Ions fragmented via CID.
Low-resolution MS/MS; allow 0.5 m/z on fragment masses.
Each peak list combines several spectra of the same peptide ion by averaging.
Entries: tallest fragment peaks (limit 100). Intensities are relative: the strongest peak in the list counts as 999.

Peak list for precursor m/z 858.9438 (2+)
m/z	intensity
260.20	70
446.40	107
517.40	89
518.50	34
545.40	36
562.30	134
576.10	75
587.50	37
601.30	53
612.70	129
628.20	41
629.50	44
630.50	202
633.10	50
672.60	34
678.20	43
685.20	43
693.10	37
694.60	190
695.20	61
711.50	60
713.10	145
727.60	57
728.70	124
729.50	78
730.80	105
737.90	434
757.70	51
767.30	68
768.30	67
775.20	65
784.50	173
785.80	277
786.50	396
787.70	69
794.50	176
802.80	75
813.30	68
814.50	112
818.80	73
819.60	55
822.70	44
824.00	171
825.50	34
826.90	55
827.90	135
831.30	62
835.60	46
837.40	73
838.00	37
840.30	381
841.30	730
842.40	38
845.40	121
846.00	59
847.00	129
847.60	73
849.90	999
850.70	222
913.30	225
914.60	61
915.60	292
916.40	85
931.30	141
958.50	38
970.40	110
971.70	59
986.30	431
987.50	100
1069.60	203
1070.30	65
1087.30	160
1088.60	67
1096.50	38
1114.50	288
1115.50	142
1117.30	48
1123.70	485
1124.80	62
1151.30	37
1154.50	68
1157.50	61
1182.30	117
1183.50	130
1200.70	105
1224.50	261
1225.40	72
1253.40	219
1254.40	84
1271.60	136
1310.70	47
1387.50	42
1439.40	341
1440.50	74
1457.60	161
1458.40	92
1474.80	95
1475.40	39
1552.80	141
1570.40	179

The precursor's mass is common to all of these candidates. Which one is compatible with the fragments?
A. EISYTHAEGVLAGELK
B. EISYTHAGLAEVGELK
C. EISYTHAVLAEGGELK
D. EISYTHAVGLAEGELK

A
Totals of matched b and y ions: 25 for A, 20 for B, 19 for C and 20 for D.

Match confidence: almost certain, 99%
Fragment ions: 260.20 -> y2 | 446.40 -> y4 | 517.40 -> y5 | 630.50 -> y6 | 786.50 -> y8 | 915.60 -> y9 | 986.30 -> y10 | 1123.70 -> y11 | 562.30 -> y11(2+) | 1224.50 -> y12 | 612.70 -> y12(2+) | 1387.50 -> y13 | 694.60 -> y13(2+) | 1474.80 -> y14 | 737.90 -> y14(2+) | 794.50 -> y15(2+) | 931.30 -> b8 | 1087.30 -> b10 | 1200.70 -> b11 | 1271.60 -> b12 | 1457.60 -> b14 | 711.50 -> y7-H2O | 576.10 -> b5-H2O | 713.10 -> b6-H2O | 913.30 -> b8-H2O | 970.40 -> b9-H2O | 1253.40 -> b12-H2O | 1310.70 -> b13-H2O | 1552.80 -> b15-H2O | 849.90 -> prec-H2O(2+) | 518.50 -> y5 M+1 | 916.40 -> y9 M+1 | 1124.80 -> y11 M+1 | 1225.40 -> y12 M+1 | 1254.40 -> b12-H2O M+1 | 1458.40 -> b14 M+1